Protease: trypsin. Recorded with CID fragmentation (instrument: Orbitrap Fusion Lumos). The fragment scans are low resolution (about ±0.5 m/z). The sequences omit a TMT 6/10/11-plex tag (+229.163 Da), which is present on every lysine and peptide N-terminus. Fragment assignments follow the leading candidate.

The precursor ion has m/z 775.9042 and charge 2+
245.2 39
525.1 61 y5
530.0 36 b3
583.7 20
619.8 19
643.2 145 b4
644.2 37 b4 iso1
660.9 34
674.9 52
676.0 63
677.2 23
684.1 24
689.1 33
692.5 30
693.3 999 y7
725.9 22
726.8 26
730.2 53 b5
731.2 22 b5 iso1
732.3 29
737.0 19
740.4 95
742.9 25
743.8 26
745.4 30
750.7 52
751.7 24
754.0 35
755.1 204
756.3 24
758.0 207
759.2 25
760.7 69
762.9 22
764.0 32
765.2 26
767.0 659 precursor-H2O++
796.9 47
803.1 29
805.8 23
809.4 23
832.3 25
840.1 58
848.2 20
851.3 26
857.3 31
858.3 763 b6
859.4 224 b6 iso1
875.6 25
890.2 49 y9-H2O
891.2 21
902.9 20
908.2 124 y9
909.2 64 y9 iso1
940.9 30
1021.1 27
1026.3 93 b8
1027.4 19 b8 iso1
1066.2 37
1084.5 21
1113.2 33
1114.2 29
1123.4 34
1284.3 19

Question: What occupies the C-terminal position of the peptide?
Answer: It is phenylalanine (F).

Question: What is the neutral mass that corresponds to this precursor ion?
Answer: 1549.794 Da, which is the difference m/z − 1.00728 multiplied by 2.

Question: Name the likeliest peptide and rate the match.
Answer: QTAISQPASGNTF (almost certain)

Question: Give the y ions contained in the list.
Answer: y5, y7 and y9.

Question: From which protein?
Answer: Ubiquitin-associated protein 2-like (UBAP2L, Q14157), residues 321 to 333.

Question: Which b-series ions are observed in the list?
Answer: b3, b4, b5, b6 and b8.